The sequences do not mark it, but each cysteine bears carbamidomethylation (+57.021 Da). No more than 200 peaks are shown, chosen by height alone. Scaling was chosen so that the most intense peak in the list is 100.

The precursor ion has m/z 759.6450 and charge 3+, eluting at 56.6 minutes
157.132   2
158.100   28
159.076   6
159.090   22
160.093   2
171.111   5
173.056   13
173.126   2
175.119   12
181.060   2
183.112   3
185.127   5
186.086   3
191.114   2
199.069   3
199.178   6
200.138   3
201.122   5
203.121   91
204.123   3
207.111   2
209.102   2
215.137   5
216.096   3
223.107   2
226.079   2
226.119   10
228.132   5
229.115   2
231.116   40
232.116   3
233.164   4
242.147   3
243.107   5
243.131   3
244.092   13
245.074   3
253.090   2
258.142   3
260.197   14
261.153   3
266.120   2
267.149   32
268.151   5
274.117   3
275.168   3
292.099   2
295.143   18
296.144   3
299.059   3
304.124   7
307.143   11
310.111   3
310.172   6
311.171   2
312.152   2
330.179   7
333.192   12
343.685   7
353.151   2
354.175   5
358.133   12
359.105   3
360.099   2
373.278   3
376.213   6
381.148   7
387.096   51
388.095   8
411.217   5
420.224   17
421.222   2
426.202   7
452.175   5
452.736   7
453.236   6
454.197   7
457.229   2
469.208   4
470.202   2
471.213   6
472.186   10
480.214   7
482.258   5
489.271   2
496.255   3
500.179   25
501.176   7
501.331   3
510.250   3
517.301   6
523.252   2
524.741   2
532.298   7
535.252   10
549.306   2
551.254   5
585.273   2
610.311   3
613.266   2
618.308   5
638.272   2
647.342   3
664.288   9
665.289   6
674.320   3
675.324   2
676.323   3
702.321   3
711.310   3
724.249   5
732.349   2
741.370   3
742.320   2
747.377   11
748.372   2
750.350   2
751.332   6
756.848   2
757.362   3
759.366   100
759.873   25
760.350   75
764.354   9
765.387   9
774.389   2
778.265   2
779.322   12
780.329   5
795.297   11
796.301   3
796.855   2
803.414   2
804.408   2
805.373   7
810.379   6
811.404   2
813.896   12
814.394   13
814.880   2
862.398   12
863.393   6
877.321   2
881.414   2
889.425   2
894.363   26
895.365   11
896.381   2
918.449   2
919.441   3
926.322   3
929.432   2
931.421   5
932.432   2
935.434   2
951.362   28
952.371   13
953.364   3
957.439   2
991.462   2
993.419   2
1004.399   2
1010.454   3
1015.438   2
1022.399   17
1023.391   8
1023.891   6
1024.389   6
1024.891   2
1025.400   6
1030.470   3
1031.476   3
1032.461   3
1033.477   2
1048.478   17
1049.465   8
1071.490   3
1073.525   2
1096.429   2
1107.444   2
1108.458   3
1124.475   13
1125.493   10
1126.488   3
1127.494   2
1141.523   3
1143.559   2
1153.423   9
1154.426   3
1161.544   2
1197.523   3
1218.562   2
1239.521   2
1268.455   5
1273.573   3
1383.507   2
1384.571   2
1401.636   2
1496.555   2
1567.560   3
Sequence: MVVAGDHANNDMAGDDEDSWK 99%
Mass error: +0.9 ppm
Intensity explained: 27%
Bond coverage: 13 of 20
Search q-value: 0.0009
Precursor neutral mass: 2275.913 Da
Specificity: one end was not made by the enzyme
Peaks accounted for: y2 (333.192), y3 (420.224), y4 (535.252), y5 (664.288), y6 (779.322), y7 (894.363), y8 (951.362), y9 (1022.399), y10 (1153.423), y11 (1268.455), y13 (1496.555), b2 (231.116), b3 (330.179), b11 (1124.475), y7-NH3 (877.321), y9-H2O (1004.399), b11-NH3 (1107.444), a2 (203.121), VAG internal (228.132), AGD internal (244.092), GDH internal (310.111), W immonium (159.090), W immonium iso1 (160.093), a2 iso1 (204.123), y5 iso1 (665.289), y6 iso1 (780.329), y7 iso1 (895.365), y8 iso1 (952.371), y10 iso1 (1154.426)

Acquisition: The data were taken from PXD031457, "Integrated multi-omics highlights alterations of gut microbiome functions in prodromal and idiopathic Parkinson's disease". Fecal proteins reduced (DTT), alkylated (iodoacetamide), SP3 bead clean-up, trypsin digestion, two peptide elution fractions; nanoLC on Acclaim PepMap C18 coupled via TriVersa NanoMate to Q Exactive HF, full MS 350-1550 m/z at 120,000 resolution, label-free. The sample: organism: human gut metagenome; material: feces. Digestion: trypsin. Run on Q Exactive HF.